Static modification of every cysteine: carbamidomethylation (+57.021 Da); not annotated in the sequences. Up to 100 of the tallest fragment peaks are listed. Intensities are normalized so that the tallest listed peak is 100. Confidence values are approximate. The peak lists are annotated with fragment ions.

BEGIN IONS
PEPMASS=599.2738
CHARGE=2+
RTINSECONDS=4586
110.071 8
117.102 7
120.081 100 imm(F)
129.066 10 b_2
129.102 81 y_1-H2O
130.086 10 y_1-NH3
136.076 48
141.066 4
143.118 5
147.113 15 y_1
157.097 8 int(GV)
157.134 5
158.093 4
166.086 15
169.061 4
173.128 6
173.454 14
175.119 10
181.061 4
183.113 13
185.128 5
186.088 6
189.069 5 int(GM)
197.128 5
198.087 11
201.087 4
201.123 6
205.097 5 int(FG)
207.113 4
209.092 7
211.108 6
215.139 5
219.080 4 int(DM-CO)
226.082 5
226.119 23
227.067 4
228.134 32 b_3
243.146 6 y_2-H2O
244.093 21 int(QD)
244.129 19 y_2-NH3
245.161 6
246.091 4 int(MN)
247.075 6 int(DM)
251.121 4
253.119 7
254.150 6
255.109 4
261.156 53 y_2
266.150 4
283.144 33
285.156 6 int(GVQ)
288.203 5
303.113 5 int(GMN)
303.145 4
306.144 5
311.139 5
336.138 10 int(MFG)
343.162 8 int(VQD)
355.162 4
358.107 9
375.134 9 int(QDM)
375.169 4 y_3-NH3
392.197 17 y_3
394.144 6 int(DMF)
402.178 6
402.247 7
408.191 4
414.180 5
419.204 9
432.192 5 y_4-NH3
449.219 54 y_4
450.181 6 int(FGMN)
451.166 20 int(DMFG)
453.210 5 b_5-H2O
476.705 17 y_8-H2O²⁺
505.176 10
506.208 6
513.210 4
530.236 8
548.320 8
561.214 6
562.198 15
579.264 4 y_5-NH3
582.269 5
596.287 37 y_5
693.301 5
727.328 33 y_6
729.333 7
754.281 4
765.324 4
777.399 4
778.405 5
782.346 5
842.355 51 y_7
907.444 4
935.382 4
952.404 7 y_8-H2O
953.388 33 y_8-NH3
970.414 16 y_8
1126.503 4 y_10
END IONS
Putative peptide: AGVQDMFGMNK (99%)
PTMs: none | Share of listed intensity explained: 61% | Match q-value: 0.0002 | Protein's organism: Fusobacterium nucleatum | Residues whose order the peaks leave open: none

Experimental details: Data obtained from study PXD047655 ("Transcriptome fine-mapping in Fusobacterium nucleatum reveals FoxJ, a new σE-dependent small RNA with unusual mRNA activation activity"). The sample originates from Fusobacterium nucleatum subsp. nucleatum ATCC 23726. The proteins had been digested by trypsin. Instrument: Orbitrap Fusion, HCD.